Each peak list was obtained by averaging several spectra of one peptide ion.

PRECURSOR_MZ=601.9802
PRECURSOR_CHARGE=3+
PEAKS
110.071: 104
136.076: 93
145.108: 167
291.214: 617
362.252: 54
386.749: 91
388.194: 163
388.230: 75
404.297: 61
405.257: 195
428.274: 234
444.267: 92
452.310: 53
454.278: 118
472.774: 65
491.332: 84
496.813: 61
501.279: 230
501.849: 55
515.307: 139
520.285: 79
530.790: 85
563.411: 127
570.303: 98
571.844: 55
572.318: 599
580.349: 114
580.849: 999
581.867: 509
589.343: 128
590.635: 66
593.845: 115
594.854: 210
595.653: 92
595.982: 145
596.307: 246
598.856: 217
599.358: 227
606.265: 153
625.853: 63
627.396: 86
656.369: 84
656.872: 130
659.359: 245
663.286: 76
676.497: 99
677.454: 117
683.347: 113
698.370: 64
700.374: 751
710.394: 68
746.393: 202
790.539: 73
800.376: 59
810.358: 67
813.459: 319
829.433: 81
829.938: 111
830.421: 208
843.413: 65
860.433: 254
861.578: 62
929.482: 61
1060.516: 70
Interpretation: (itraq4)-QDLAQLMNSSGSHK(itraq4)
Confidence in the match: 0.99
Modified residues: an iTRAQ 4-plex tag on the N-terminus and an iTRAQ 4-plex tag on K14 | Chemical formula: C69[13C]6H126N22[15N]2O25S | Calculated mass: 1802.9189 Da | Matched intensity: 44% | Order not fixed by the main ion series: Q1-D2, S10-G11
Marked peaks: 700.374 [b5+] | 291.214 [y1+] | 572.318 [b4+] | 813.459 [b6+] | 860.433 [y7+] | 596.307 [precursor-NH3+++] | 659.359 [y5+] | 428.274 [y2+] | 501.279 [b3+] | 746.393 [y6+] | 145.108 [whole tag] | 388.194 [b2+] | 595.982 [precursor-H2O+++] | 515.307 [y3+] | 683.347 [b5-NH3+] | 110.071 [H immonium] | 843.413 [y7-NH3+]

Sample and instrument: Organism of origin: Plasmodium falciparum. The fragmentation method was HCD.